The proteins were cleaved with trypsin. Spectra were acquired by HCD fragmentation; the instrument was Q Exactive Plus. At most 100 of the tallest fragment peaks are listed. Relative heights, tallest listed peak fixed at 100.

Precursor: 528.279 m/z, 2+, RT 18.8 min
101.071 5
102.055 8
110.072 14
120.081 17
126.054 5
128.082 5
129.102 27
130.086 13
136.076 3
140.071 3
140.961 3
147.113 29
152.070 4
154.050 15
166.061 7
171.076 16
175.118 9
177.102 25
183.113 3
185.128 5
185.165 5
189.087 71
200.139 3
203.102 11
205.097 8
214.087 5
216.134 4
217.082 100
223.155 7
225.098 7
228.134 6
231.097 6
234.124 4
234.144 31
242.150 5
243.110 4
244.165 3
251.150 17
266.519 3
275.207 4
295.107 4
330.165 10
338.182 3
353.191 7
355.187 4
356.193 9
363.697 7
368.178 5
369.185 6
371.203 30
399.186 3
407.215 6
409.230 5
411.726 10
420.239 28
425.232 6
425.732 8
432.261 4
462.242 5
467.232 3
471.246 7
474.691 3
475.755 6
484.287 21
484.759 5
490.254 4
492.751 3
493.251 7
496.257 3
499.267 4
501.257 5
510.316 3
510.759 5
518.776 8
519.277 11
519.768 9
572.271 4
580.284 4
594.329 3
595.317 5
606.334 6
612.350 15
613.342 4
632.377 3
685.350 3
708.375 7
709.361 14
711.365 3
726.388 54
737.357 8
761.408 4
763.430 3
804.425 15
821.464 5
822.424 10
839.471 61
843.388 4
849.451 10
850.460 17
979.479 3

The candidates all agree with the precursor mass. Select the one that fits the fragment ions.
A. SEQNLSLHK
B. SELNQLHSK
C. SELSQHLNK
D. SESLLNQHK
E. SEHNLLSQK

SELNQLHSK (B).

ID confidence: 0.99
Identified fragments: y1 +K = 147.113, y2 +S = 234.144, y3 +H = 371.203, y4 +L = 484.287, y5 +Q = 612.350, y6 +N = 726.388, y6^2 = 363.697, y7 +L = 839.471, y7^2 = 420.239, y8^2 +E = 484.759, b2 +SE = 217.082, b3 +L = 330.165, b5 +NQ = 572.271, b6 +L = 685.350, y1-18 = 129.102, y1-17 = 130.086, y2-18 = 216.134, y3-18 = 353.191, y5-18 = 594.329, y5-17 = 595.317, y6-18 = 708.375, y6-17 = 709.361, y6-17^2 = 355.187, y7-18 = 821.464, y7-17^2 = 411.726, y8-18^2 = 475.755, a2 = 189.087, p-18^2 = 519.277, p-17^2 = 519.768, LN-28 internal = 200.139, LH-28 internal = 223.155, HS internal = 225.098, LN internal = 228.134, QL internal = 242.150, NQ internal = 243.110, LH internal = 251.150, LHS internal = 338.182, LNQ internal = 356.193, NQLH internal = 493.251, immonium Q = 101.071, immonium E = 102.055, immonium H = 110.072